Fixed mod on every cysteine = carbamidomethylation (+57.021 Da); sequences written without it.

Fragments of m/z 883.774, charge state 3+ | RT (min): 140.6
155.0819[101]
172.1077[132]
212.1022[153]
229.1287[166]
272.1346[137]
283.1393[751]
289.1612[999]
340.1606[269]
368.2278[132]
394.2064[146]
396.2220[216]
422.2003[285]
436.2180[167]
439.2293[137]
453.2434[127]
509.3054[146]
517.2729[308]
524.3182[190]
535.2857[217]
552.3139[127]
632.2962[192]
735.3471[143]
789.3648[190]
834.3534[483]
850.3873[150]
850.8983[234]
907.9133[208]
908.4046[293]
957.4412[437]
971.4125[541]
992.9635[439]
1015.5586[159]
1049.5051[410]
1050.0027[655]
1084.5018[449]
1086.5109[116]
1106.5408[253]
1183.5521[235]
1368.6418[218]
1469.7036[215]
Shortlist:
- VGPGQILAVDTETGQVLHSDDIDNR | 0.99
Modified residues: none | Elemental formula: C111H181N33O42 | Theoretical neutral mass: 2648.3042 Da | Bonds covered: 15 of 24 | Protein: Glutamate synthase [NADPH] large chain (gltB, Q9HUD5) | Precursor neutral mass: 2648.300 Da
Assigned peaks: 155.0819 is GP internal, 212.1022 is GPG internal, 272.1346 is y2-NH3, 283.1393 is PGQ internal, 289.1612 is y2, 340.1606 is GPGQ internal, 396.2220 is PGQI internal, 422.2003 is b5-NH3, 439.2293 is b5, 509.3054 is PGQIL internal, 517.2729 is y4, 524.3182 is a6, 535.2857 is b6-NH3, 552.3139 is b6, 632.2962 is y5, 735.3471 is y13^2+, 834.3534 is y7, 850.3873 is y15^2+, 907.9133 is y16^2+, 957.4412 is y17^2+, 971.4125 is y8, 992.9635 is y18^2+, 1049.5051 is y19^2+, 1050.0027 is y19^2+ 13C, 1084.5018 is y9, 1183.5521 is y10, 1368.6418 is y12, 1469.7036 is y13

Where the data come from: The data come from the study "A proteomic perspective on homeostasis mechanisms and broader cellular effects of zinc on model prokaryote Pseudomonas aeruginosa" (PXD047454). Species of origin: Pseudomonas aeruginosa PAO1. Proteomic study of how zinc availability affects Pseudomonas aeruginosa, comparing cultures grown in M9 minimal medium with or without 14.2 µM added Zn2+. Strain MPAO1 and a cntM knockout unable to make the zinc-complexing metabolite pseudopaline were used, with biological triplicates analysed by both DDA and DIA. Digestion was done with trypsin. Instrument used: Q Exactive.